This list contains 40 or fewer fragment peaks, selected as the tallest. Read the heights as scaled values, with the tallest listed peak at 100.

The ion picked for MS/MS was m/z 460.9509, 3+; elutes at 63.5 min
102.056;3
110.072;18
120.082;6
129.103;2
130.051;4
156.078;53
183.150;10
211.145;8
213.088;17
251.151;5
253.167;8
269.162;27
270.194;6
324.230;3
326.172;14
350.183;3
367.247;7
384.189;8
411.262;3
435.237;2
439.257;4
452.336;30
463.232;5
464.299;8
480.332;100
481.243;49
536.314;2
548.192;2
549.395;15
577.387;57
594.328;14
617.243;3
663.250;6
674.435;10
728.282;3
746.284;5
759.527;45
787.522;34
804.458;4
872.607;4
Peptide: LRPLPPILPDLH, 0.99
Modified residues: none
Mass error: +1.4 ppm
Intensity explained: 90%
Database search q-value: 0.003
Species: Homo sapiens
Observed mass: 1379.831 Da
Annotated peaks:
102.056;3 <unknown>
110.072;18 <H immonium>
120.082;6 <unknown>
129.103;2 <unknown>
130.051;4 <unknown>
156.078;53 <y1+>
183.150;10 <internal-PL-CO>
211.145;8 <internal-PL>
213.088;17 <internal-PD>
251.151;5 <y2-H2O+>
253.167;8 <b2-NH3+>
269.162;27 <y2+>
270.194;6 <b2+>
324.230;3 <internal-PIL>
326.172;14 <internal-LPD>
350.183;3 <unknown>
367.247;7 <b3+>
384.189;8 <y3+>
411.262;3 <unknown>
435.237;2 <unknown>
439.257;4 <internal-ILPD>
452.336;30 <a4+>
463.232;5 <y4-H2O+>
464.299;8 <internal-RPLP>
480.332;100 <b4+>
481.243;49 <y4+>
536.314;2 <internal-PILPD>
548.192;2 <unknown>
549.395;15 <unknown>
577.387;57 <b5+>
594.328;14 <y5+>
617.243;3 <unknown>
663.250;6 <unknown>
674.435;10 <b6+>
728.282;3 <unknown>
746.284;5 <unknown>
759.527;45 <a7+>
787.522;34 <b7+>
804.458;4 <y7+>
872.607;4 <unknown>

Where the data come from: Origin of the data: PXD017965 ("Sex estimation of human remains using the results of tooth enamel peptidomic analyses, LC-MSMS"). Sample source (organism): Homo sapiens. The sample: material: tooth enamel (archaeological remains). Enzyme: none (no digestion step). Analysis was carried out on Q Exactive.